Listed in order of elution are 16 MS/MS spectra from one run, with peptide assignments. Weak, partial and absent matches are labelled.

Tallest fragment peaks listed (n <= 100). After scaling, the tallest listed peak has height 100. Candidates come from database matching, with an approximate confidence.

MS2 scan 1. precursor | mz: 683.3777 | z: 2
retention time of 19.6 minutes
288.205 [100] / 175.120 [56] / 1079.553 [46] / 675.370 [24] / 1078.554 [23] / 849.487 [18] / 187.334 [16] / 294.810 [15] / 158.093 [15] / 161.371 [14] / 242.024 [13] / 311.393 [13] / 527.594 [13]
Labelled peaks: -
Possible identities: unassigned

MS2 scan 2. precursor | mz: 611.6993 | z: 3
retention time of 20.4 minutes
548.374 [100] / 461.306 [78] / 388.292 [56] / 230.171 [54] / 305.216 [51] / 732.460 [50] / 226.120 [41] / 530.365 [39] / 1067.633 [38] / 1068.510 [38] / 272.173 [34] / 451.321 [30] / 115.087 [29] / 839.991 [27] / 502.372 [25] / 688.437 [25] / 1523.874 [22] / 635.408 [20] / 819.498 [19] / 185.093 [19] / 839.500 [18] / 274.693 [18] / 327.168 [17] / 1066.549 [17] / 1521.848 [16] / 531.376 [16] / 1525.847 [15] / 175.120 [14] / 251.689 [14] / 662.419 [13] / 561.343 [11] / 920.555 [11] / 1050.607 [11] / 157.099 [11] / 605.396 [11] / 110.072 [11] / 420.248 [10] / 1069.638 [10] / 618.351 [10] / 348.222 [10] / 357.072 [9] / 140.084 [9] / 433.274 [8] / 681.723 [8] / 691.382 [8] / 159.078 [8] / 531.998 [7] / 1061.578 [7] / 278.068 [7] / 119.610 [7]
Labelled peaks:
451.32 y1 +K[TMTpro]
548.37 y2 +P
274.69 y2^2
635.41 y3 +S
732.46 y4 +P
819.50 y5 +S
530.37 y2-H2O
305.22 intact tag
Possible identities:
1. [TMTpro]-RLPSSPASPSPK[TMTpro] as its M+1 isotope | 0.30
2. [TMTpro]-QGSVQTVPPSPK[TMTpro] | 0.30
3. other | 0.40
Another sequence also explains some of the peaks.

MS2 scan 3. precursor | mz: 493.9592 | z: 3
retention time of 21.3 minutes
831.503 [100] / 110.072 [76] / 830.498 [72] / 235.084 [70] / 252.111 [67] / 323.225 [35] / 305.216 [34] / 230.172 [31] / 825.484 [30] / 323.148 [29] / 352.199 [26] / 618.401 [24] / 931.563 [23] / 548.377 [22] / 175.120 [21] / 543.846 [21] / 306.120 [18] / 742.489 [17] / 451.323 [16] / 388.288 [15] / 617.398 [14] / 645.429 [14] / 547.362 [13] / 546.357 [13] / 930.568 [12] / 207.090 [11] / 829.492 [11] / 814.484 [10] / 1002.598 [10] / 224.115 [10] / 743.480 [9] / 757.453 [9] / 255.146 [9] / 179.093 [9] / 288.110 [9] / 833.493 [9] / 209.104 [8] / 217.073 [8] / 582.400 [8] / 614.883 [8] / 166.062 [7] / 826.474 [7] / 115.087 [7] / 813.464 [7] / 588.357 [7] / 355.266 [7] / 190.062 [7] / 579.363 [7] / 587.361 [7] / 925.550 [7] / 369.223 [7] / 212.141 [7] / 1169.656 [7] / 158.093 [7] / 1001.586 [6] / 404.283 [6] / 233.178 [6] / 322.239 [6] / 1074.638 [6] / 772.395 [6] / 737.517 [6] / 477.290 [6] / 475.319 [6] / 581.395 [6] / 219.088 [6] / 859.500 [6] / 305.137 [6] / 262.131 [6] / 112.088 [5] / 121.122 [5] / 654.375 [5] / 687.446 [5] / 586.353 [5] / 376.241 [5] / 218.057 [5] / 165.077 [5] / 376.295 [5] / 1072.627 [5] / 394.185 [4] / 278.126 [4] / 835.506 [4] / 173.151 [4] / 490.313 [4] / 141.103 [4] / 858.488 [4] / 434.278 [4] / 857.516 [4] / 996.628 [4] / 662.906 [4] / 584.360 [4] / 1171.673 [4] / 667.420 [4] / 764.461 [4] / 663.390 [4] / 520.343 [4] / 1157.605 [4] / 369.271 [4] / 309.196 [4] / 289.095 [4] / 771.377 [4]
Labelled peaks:
175.12 y1 +R
588.36 y5
404.28 b1 +[TMTpro]-V
475.32 b2 +A
546.36 b3 +A
617.40 b4 +A
158.09 y1-NH3
376.30 a1
112.09 R-NH3 immonium
305.22 intact tag
Possible identities:
1. [TMTpro]-VAAAGAFAQTLR | 0.40
2. other | 0.60

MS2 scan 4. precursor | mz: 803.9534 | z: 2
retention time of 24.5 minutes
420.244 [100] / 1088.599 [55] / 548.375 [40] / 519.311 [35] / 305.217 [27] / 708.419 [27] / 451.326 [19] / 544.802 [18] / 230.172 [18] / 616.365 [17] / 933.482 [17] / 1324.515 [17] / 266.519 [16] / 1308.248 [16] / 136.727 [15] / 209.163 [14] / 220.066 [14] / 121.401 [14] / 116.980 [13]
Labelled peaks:
451.33 y1 +K[TMTpro]
708.42 y3 +QE
1088.60 y7
544.80 y7^2
420.24 b1 +[TMTpro]-D
519.31 b2 +V
616.37 b3 +P
305.22 intact tag
Possible identities:
1. [TMTpro]-DVPPADQEK[TMTpro] | 0.70
2. other | 0.30

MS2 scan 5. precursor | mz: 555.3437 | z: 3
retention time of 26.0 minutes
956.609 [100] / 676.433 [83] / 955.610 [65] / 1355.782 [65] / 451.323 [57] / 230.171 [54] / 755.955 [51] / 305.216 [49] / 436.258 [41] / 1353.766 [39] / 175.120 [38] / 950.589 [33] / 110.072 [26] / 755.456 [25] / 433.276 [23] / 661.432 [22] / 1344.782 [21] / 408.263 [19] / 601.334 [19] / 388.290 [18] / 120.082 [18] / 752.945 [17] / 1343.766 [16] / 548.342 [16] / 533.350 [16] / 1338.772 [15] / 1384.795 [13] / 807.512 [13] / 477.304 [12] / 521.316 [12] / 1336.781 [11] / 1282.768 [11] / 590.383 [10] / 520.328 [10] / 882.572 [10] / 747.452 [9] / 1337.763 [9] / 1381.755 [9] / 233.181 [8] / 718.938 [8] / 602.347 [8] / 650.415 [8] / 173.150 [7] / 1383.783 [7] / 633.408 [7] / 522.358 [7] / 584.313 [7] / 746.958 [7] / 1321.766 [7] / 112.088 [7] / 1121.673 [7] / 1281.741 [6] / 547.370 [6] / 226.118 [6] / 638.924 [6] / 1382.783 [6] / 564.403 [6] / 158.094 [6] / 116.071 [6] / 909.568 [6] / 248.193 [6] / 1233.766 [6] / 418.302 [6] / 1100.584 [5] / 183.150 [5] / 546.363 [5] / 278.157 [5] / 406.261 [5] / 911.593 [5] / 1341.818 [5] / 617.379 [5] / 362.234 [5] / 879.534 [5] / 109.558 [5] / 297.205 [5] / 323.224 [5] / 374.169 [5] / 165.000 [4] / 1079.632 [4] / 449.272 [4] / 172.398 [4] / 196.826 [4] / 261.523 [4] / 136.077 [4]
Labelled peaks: -
Possible identities: no peptide assigned

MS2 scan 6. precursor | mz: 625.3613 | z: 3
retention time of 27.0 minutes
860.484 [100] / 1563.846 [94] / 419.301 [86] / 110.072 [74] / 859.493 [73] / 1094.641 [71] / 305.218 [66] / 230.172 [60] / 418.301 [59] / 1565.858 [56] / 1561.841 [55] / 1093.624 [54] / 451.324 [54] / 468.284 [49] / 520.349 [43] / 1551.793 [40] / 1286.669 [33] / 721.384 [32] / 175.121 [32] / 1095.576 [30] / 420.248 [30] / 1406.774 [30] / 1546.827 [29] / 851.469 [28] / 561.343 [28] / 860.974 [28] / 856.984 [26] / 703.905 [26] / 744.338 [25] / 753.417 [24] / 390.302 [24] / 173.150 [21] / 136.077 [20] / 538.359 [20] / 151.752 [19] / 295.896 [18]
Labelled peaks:
451.32 y1 +K[TMTpro]
561.34 y7^2
703.91 y10^2 +VGE
468.28 b1 +[TMTpro]-Y
753.42 b4 +VGE
136.08 Y immonium
305.22 intact tag
Possible identities:
1. [TMTpro]-YVGESEANIRK[TMTpro] | 0.60
2. other | 0.40

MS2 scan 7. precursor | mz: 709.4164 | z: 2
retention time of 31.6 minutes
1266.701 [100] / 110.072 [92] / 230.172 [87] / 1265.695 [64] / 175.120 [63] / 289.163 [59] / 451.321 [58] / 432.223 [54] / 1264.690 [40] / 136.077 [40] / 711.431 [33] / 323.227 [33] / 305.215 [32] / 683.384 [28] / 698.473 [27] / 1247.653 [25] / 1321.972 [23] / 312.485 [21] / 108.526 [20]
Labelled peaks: -
Possible identities: unknown

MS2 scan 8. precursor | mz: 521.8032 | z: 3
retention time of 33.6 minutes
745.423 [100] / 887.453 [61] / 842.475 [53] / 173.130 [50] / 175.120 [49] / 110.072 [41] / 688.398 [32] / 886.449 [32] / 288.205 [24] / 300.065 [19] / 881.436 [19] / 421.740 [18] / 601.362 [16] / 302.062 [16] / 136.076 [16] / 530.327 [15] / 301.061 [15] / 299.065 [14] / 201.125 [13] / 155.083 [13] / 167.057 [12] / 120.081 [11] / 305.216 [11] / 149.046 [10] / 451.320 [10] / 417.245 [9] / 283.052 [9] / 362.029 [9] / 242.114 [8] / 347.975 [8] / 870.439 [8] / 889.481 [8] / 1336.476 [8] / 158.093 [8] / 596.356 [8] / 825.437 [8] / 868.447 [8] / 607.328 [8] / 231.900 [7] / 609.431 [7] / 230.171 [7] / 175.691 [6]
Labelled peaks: -
Possible identities: no peptide assigned

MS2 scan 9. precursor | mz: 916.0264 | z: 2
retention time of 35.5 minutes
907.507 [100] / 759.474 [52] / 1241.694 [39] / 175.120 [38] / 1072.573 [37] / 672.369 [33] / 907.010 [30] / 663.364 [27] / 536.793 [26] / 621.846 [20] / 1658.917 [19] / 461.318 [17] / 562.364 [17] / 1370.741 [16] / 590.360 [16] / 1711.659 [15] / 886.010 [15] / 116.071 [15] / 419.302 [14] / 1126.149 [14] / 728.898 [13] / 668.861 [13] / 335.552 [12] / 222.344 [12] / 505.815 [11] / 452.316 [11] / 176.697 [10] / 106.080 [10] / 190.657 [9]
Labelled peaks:
175.12 y1 +R
759.47 y7
1241.69 y12
1370.74 y13 +E
461.32 b1 +[TMTpro]-R
590.36 b2 +E
1072.57 b7
536.79 b7^2
621.85 b9^2 +VA
672.37 b10^2 +T
663.36 b10-H2O^2
562.36 a2
907.01 precursor-H2O^2
907.51 precursor-NH3^2
Possible identities:
1. [TMTpro]-REPVGNDVATILSR | 0.90

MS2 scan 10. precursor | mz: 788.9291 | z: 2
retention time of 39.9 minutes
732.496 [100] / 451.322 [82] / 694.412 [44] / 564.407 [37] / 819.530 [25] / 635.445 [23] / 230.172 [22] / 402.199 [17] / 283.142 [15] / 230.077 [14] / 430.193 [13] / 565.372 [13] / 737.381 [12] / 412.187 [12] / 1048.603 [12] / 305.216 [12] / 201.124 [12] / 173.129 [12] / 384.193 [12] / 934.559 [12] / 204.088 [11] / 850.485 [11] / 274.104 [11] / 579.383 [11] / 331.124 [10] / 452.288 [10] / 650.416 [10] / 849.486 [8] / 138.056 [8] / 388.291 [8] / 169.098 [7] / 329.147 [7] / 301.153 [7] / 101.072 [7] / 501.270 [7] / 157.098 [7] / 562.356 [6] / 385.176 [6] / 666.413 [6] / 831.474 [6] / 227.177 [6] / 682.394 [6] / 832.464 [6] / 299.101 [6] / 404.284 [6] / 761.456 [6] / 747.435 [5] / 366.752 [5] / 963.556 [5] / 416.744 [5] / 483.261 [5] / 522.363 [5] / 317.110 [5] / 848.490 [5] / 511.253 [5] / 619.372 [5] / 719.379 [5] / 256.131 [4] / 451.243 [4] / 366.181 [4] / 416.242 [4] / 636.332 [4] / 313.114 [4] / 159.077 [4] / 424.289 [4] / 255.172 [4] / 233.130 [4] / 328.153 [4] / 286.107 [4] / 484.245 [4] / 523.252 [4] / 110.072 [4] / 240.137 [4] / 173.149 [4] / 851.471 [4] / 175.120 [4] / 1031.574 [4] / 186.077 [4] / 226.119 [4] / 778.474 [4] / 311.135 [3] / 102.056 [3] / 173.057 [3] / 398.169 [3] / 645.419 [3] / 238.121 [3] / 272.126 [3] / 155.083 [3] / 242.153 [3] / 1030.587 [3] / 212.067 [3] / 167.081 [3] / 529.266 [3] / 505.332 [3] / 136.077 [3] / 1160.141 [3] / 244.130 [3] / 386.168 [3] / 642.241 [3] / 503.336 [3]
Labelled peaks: -
Possible identities: no confident match

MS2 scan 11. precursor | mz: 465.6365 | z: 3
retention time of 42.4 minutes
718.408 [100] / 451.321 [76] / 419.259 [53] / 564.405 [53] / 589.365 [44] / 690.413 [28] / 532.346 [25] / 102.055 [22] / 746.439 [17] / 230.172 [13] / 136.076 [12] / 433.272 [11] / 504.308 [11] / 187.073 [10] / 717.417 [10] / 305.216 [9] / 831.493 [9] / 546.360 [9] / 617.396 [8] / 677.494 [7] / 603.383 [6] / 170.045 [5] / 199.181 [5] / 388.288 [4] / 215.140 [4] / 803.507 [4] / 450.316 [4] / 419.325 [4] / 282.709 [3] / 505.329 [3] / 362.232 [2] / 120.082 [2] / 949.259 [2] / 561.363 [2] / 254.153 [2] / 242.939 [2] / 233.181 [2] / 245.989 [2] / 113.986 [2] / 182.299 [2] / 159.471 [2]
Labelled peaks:
451.32 y1 +K[TMTpro]
564.41 y2 +L
282.71 y2^2
677.49 y3 +I
419.26 b1 +[TMTpro]-N
532.35 b2 +L
589.37 b3 +G
718.41 b4 +E
831.49 b5 +I
690.41 a4
187.07 internal GE
102.06 E immonium
305.22 intact tag
Possible identities:
1. [TMTpro]-NLGEILK[TMTpro] | 0.85
2. [TMTpro]-NLGEIIK[TMTpro] | 0.05
These differ only by I and L, which have the same mass.

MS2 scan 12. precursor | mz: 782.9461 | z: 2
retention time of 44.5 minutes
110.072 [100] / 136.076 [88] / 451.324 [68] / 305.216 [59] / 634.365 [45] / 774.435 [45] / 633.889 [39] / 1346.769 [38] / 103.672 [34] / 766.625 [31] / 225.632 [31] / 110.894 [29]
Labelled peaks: -
Possible identities: unknown

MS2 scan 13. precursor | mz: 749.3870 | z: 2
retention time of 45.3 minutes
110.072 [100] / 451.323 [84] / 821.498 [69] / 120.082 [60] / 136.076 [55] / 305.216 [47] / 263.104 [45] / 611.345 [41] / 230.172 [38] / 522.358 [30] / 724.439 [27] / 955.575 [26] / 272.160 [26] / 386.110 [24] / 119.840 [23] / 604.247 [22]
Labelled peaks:
451.32 y1 +K[TMTpro]
611.35 y2 +C[Carbamidomethyl]
821.50 y4 +LP
305.22 intact tag
Possible identities:
1. [Acetyl]-M[Oxidation]DVSSVLPC[Carbamidomethyl]K[TMTpro] | 0.40
2. [Acetyl]-M[Oxidation]DVSSVPLC[Carbamidomethyl]K[TMTpro] | 0.05
3. other | 0.55
These differ by one swap of neighbours.

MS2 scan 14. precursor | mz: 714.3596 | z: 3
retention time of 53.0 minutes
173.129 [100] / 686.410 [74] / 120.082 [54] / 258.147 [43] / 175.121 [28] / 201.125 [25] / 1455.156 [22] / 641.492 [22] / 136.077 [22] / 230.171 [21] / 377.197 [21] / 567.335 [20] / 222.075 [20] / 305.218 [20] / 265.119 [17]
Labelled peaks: -
Possible identities: no peptide assigned

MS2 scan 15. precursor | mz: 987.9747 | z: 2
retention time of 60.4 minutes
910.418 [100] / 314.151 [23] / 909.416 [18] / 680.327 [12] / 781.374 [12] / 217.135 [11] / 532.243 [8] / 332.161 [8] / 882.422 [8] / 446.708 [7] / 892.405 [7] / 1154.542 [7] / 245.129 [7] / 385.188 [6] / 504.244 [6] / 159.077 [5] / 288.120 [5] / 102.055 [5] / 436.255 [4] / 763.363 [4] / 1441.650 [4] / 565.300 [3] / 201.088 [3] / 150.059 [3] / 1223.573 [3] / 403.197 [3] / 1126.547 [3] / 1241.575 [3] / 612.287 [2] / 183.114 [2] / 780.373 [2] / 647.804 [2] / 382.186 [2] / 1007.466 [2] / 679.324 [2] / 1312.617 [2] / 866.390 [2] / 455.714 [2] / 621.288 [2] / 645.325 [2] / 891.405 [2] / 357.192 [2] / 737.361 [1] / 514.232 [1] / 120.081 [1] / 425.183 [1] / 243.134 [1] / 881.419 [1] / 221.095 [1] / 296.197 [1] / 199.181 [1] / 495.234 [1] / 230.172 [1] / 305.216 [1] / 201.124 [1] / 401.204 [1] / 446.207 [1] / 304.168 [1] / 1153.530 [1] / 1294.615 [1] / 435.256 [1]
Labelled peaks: -
Possible identities: no confident match

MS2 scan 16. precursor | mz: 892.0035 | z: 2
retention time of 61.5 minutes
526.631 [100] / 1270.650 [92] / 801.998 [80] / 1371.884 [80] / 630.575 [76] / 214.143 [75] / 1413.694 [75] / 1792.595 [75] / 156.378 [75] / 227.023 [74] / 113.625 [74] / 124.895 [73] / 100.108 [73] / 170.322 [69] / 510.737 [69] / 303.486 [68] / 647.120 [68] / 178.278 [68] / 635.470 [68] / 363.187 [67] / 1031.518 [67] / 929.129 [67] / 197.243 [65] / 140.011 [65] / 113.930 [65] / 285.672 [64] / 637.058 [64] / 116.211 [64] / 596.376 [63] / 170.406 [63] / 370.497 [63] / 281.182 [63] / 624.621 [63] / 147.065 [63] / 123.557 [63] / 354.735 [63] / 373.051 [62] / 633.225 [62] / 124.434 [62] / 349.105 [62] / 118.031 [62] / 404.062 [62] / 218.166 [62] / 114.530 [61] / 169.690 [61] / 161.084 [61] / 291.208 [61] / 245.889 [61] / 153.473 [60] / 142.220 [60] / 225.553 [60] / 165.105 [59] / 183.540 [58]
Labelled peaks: -
Possible identities: unknown

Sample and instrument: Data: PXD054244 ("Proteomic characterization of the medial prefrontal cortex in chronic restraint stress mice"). The analysed material came from Mus musculus. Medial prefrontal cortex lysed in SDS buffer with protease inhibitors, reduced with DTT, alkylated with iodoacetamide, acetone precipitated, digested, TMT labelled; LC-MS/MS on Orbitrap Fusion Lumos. Experimental condition: material: medial prefrontal cortex. Enzyme used for proteolysis: trypsin. Instrument for these spectra: Orbitrap Fusion Lumos.